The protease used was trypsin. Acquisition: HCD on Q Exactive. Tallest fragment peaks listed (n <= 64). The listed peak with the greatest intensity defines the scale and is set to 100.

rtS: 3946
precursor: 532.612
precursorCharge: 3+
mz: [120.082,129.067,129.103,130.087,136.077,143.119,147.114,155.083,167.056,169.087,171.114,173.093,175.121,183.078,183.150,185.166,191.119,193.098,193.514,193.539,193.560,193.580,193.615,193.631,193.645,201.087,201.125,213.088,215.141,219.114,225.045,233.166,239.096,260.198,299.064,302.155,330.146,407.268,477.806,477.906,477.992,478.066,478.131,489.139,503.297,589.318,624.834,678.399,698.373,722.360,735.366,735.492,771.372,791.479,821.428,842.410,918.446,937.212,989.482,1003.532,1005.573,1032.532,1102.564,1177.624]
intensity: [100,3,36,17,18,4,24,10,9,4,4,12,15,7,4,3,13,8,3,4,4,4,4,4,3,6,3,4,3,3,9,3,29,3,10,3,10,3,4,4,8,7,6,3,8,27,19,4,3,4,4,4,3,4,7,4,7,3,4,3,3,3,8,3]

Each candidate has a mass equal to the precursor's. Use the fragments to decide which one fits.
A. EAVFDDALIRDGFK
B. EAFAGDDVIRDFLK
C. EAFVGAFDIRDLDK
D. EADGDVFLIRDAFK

Candidate B, EAFAGDDVIRDFLK. The b and y ion matches total 3 for A, 12 for B, 5 for C and 3 for D.

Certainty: 0.99
Assignments: 147.114 (y1), 260.198 (y2), 407.268 (y3), 678.399 (y5), 791.479 (y6), 1005.573 (y8), 503.297 (y8++), 1177.624 (y10), 589.318 (y10++), 624.834 (y11++), 698.373 (y12++), 201.087 (b2), 129.103 (y1-H2O), 130.087 (y1-NH3), 183.078 (b2-H2O), 330.146 (b3-H2O), 173.093 (a2), 129.067 (AG internal), 191.119 (AF-CO internal), 219.114 (AF internal), 120.082 (F immonium)